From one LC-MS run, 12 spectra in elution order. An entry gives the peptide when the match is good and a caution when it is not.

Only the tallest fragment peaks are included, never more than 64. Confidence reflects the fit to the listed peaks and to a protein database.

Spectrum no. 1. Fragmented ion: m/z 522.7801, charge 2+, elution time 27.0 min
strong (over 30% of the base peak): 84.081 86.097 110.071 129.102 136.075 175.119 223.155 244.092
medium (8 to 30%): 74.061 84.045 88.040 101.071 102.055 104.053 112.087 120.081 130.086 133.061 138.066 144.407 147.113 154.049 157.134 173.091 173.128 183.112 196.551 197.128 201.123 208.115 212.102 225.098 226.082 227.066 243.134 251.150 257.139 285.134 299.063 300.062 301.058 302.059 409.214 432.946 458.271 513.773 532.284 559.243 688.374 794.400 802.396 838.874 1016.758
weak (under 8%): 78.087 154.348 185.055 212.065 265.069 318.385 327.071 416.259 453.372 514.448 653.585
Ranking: unknown

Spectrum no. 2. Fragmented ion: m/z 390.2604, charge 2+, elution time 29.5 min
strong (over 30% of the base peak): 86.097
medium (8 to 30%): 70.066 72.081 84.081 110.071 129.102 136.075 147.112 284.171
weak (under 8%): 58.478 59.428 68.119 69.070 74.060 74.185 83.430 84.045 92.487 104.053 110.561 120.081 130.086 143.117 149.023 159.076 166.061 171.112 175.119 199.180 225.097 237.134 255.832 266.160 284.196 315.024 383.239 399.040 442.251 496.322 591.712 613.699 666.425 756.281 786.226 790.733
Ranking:
1. IGLIVHK (prob. 0.90)
Chemical formula: C37H66N10O8
Mass error: -0.3 ppm
Order not fixed by the main ion series: none
Peaks accounted for: 86.097 (imm(L/I)), 72.081 (imm(V)), 110.071 (imm(H)), 84.081 (imm(K-NH3)), 147.112 (y1), 284.171 (y2), 129.102 (y1-H2O), 130.086 (y1-NH3), 237.134 (internal-VH), 284.196 (b3), 666.425 (y6), 266.160 (y2-H2O), 171.112 (b2), 383.239 (y3), 143.117 (a2), 496.322 (y4)

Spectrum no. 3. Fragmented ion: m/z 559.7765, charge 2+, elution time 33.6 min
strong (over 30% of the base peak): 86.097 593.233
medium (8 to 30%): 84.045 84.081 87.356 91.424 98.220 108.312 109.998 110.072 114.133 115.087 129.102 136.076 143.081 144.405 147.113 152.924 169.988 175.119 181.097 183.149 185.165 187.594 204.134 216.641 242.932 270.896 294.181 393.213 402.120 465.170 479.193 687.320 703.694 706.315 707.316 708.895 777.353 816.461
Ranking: no confident match

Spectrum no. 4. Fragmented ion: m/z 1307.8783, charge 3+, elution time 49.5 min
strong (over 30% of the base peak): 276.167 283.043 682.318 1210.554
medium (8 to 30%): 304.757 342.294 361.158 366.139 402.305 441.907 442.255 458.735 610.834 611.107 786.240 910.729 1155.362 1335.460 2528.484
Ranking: unidentified

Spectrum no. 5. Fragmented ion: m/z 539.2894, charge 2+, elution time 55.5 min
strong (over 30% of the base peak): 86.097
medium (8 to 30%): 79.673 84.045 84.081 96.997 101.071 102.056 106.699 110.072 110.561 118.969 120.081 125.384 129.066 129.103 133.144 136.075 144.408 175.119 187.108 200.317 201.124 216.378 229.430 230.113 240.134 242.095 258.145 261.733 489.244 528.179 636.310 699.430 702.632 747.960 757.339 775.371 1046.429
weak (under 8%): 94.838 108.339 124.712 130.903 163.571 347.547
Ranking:
1. VSAALFAENR (prob. 0.75)
2. something else (prob. 0.25)
Peaks accounted for: 86.097 (imm(L/I)), 187.108 (b2), 120.081 (imm(F)), 240.134 (b3-H2O), 84.045 (imm(E-H2O)), 175.119 (y1), 636.310 (y5), 489.244 (y4), 230.113 (internal-SAA), 102.056 (imm(E)), 258.145 (b3)

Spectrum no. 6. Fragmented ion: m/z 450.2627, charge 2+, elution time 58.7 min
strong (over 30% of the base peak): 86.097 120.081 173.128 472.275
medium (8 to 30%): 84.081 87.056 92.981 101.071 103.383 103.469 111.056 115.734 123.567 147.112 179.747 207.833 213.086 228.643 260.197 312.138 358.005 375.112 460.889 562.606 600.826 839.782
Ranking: no peptide assigned

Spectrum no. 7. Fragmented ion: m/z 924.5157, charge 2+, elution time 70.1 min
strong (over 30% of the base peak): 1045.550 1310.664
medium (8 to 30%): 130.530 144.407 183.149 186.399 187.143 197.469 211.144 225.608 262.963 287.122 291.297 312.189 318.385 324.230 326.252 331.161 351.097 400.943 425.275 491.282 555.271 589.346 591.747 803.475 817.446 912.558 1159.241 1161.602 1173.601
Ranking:
1. TLPILHQPSEQIVSSAK (prob. 0.90)
Chemical formula: C82H138N22O26
Mass error: +0.9 ppm
Order not fixed by the main ion series: T1-L2, P8-I12, V13-K17
Peaks accounted for: 1045.550 (y10), 1310.664 (y12), 817.446 (y15^2+), 1173.601 (y11), 425.275 (b4), 803.475 (b7), 589.346 (internal-PILHQ), 183.149 (internal-LP-CO), 211.144 (internal-LP), 187.143 (a2), 324.230 (internal-LPI), 312.189 (b3), 491.282 (y5), 555.271 (internal-PSEQI)

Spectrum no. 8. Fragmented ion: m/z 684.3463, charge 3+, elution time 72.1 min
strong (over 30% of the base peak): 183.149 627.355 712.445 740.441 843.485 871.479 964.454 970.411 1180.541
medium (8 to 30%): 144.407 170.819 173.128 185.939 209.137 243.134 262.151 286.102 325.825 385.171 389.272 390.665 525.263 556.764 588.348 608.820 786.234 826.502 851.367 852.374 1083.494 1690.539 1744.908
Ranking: not identified

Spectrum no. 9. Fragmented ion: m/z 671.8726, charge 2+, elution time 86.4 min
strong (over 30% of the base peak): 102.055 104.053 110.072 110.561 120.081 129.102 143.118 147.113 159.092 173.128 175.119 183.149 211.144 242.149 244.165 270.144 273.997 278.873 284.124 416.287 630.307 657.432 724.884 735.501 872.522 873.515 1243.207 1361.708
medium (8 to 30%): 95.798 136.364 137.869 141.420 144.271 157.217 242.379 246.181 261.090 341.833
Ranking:
1. MEPLTNLQVAVK (prob. 0.95)
Chemical formula: C59H103N15O18S
Mass error: -1.5 ppm
Order not fixed by the main ion series: M1-E2, P3-L4, T5-N6, L7-Q8, V9-A10
Peaks accounted for: 129.102 (y1-H2O), 872.522 (y8), 104.053 (imm(M)), 147.113 (y1), 102.055 (imm(E)), 657.432 (y6), 416.287 (y4), 246.181 (y2), 261.090 (b2)

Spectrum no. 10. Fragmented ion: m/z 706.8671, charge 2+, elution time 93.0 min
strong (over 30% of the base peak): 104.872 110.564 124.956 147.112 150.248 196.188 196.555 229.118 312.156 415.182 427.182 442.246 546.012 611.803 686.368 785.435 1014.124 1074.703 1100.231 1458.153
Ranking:
1. ADIDVNVPDVDIK (prob. 0.90)
Chemical formula: C61H101N15O23
Mass error: +0.1 ppm
Order not fixed by the main ion series: A1-D4, V5-N6, P8-I12
Peaks accounted for: 427.182 (internal-PDVD), 686.368 (y6), 415.182 (b4), 312.156 (internal-VPD), 785.435 (y7), 147.112 (y1)

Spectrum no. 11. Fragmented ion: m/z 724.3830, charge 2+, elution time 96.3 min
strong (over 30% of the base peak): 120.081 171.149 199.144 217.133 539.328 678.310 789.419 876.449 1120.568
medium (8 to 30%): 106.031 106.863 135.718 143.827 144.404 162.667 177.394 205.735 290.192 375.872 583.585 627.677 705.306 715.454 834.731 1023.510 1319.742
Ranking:
1. VVEEPYTVREAR (prob. 0.55)
2. something else (prob. 0.45)
Peaks accounted for: 171.149 (a2), 199.144 (b2), 1120.568 (y9)

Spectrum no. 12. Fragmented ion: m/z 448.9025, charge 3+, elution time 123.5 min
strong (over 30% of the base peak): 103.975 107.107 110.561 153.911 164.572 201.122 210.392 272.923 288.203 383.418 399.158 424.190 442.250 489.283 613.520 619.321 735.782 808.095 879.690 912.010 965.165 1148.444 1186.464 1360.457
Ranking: no peptide assigned

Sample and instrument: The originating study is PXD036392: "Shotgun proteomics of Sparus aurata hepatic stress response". The biological material was derived from Sparus aurata. Conditions of this sample: material: liver; trial: overcrowding; time: 54 days. Digest: trypsin. MS used: Q Exactive.